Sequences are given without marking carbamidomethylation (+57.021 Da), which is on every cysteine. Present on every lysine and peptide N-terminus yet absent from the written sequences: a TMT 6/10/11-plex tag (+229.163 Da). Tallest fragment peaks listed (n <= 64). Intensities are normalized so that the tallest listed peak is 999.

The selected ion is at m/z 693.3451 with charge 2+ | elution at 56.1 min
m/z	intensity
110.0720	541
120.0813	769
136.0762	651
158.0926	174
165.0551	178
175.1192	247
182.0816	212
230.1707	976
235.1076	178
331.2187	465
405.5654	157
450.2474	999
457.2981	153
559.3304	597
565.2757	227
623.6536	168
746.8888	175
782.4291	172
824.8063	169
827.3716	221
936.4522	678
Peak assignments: [(450.25, "y4"), (230.17, "tag ion"), (120.08, "imm(F)"), (936.45, "b6"), (559.33, "b3"), (331.22, "b1"), (175.12, "y1"), (565.28, "y5"), (827.37, "y7"), (158.09, "y1-NH3")]
Peptide call: TLDFDDFAGR, probability 99%
Formula: C59[13C]4H93N14[15N]O20 | Calculated mass: 1384.6826 Da | Mass error: -5.0 ppm | Explained intensity: 66% | Backbone bonds with an ion: 5 of 9 | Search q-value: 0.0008 | Protein match: chitinase (chia.1, Q7ZVF1) | Termini: one end was not made by the enzyme | Order taken from the database: L2-D3, F4-D5, F7-G9

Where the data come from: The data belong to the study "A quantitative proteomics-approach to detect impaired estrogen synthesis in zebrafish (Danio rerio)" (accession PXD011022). The sample comes from Danio rerio. Recorded for this sample: material: liver; time: 21 days exposure. The protease used was trypsin. Run on Q Exactive.